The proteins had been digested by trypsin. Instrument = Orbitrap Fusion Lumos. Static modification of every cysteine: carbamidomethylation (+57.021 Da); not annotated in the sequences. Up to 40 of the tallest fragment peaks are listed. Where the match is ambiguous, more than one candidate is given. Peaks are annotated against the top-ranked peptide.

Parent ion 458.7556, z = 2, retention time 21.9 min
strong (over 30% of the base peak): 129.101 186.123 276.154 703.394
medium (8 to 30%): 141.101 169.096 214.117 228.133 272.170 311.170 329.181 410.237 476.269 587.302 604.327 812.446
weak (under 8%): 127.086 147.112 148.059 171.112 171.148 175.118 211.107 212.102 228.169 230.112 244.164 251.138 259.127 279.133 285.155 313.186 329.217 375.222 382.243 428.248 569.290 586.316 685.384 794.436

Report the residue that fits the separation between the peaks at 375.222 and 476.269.
The spacing of 101.047 matches threonine (T), whose residue mass is 101.048.

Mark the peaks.
m/z 148.059: y1
m/z 186.123: a2
m/z 212.102: internal-QT-18
m/z 214.117: b2
m/z 228.133: internal-VQ
m/z 228.169: internal-VK
m/z 230.112: internal-QT
m/z 259.127: y2-17
m/z 276.154: y2
m/z 311.170: internal-VQT-18
m/z 313.186: b3
m/z 329.181: internal-VQT
m/z 329.217: internal-TVK
m/z 375.222: y3
m/z 428.248: internal-VVQT
m/z 476.269: y4
m/z 586.316: y5-18
m/z 587.302: y5-17
m/z 604.327: y5
m/z 685.384: y6-18
m/z 703.394: y6

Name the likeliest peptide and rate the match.
1. NVVQTVKE - confident

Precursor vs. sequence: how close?
Expected m/z 458.7585; deviation -6.4 ppm.

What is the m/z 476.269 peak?
m/z 476.269, ion y4, the last 4 residues (TVKE), charge 1+.